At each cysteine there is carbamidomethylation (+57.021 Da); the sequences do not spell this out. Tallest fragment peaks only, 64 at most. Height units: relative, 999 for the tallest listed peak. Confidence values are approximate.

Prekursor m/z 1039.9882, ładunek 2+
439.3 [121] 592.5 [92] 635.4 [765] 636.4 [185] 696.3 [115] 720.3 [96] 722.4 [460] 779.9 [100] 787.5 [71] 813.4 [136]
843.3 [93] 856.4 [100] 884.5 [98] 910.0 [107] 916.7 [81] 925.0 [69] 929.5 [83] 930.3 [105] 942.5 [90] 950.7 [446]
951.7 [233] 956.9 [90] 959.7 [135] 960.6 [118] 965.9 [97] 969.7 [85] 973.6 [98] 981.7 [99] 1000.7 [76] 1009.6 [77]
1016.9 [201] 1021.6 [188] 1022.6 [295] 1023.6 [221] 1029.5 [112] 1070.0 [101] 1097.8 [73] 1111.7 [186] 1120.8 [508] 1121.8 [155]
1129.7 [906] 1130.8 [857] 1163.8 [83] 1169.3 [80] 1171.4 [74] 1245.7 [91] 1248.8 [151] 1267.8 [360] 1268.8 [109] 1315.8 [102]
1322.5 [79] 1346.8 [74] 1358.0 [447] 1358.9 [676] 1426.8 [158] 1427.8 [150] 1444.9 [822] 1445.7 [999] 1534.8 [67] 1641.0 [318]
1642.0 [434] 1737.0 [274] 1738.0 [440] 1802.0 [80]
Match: DVGAPDQEFGIDLSPVCFL - fairly confident, 90%
PTMs: only the fixed ones; Chemical formula: C93H139N21O31S; Monoisotopic mass: 2077.9667 Da; Error: -2.3 ppm; Precursor neutral mass: 2077.962 Da; Cleavage: one end was not made by the enzyme
Ions assigned:
b11+ 1129.7
b14+ 1444.9
y5+ 635.4
y10+ 1120.8
y6+ 722.4
b13+ 1358.0
y8+ 950.7
y11+ 1267.8
b16+ 1641.0
y15+ 1737.0
y8+ 13C 951.7
b11-H2O+ 1111.7
y5+ 13C 636.4
b14-H2O+ 1426.8
y10+ 13C 1121.8
b9+ 959.7
y3+ 439.3
y11+ 13C 1268.8
b9-NH3+ 942.5

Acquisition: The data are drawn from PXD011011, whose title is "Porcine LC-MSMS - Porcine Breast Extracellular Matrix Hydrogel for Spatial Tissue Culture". Sampled organism(s): Sus scrofa domesticus. Conditions of this sample: material: decellularized breast fatty tissue extracellular matrix. Proteins were cut into peptides with trypsin. The instrument was LTQ Orbitrap Elite. Expect fragment mass errors of up to 0.5 m/z.